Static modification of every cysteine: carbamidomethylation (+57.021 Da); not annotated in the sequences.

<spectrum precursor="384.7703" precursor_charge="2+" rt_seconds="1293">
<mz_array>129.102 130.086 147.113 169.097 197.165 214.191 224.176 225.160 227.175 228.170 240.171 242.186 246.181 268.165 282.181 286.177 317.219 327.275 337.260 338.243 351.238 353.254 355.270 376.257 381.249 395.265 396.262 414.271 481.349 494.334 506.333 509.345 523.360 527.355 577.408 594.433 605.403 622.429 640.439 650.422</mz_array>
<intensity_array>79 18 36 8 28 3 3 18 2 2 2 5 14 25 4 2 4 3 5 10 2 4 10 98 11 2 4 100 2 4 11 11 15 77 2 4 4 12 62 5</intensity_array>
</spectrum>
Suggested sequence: KIIPAVK
Confidence in the match: almost certain, 99%
Mods: none
Monoisotopic mass: 767.5269 Da
Precursor mass error: -1.1 ppm
Cleavages seen: 6 of 6
Precursor neutral mass: 767.526 Da
Order taken from the database: none
Matched peaks: y1+ +K (147.11) | y2+ +V (246.18) | y3+ +A (317.22) | y4+ +P (414.27) | y5+ +I (527.36) | y6+ +I (640.44) | b2+ +KI (242.19) | b3+ +I (355.27) | b5+ +PA (523.36) | b6+ +V (622.43) | y1-H2O+ (129.10) | y1-NH3+ (130.09) | y2-H2O+ (228.17) | y4-H2O+ (396.26) | b2-H2O+ (224.18) | b2-NH3+ (225.16) | b3-H2O+ (337.26) | b3-NH3+ (338.24) | b5-NH3+ (506.33) | b6-NH3+ (605.40) | a2+ (214.19) | a3+ (327.28) | a6+ (594.43) | p-NH3++ (376.26) | internal PA (169.10) | internal II (227.18) | internal PAV (268.17) | internal IPA (282.18) | internal IPAV (381.25) | internal IIPA (395.27)

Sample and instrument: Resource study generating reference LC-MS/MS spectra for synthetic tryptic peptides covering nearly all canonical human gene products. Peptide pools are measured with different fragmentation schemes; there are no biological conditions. Sample details: run type: standard. MS/MS fragmentation: HCD. Origin: chemical peptide synthesis.